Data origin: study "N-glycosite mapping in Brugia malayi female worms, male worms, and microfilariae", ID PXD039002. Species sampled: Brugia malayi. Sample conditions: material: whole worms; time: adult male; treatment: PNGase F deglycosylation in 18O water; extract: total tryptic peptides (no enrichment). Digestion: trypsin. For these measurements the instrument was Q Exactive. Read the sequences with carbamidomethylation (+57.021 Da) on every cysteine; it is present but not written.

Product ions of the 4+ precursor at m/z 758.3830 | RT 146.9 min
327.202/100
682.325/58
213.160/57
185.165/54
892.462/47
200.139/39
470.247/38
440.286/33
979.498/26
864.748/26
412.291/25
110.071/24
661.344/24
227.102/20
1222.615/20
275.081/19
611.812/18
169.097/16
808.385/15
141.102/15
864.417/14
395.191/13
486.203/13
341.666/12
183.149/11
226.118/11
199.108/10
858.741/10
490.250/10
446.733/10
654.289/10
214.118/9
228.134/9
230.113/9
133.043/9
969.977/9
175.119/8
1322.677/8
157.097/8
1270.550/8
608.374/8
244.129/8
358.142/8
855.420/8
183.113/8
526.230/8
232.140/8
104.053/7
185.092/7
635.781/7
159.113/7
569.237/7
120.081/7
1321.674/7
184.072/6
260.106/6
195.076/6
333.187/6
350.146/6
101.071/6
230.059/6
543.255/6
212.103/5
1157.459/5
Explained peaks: y1 = 175.12, y2 = 232.14, y3 = 333.19, y4 = 470.25, y6 = 682.33, y6++ = 341.67, y8 = 892.46, y8++ = 446.73, y9 = 979.50, y9++ = 490.25, y12 = 1222.62, y12++ = 611.81, y13 = 1321.67, y13++ = 661.34, y22+++ = 808.39, y24+++ = 864.42, b2 = 213.16, b3 = 327.20, b4 = 440.29, b6 = 608.37, b12 = 1322.68, a2 = 185.17, a4 = 412.29, internal-PA-CO = 141.10, internal-VG = 157.10, internal-PA = 169.10, internal-SP = 185.09, internal-PE-CO = 199.11, internal-NI-CO = 200.14, internal-QT-H2O = 212.10, internal-VN = 214.12, internal-VGS-H2O = 226.12, internal-PE = 227.10, internal-NI = 228.13, internal-QT = 230.11, internal-VGS = 244.13, internal-MQ = 260.11, internal-CN = 275.08, internal-PDH = 350.15, internal-PEM = 358.14, internal-PAPE = 395.19, internal-PEMQ = 486.20, internal-PAPEM = 526.23, internal-PAPEMQ = 654.29, Q immonium = 101.07, M immonium = 104.05, H immonium = 110.07, C(cam) immonium = 133.04, y24+++ 13C = 864.75
Sequences that fit:
- IVNIPAPEMQTQCNIVGSVSPIPDHTGR - 0.99
Mods: only the fixed ones; Calculated mass: 3029.5063 Da; Precursor mass error: -1.1 ppm; Explained intensity: 89%; Precursor neutral mass: 3029.503 Da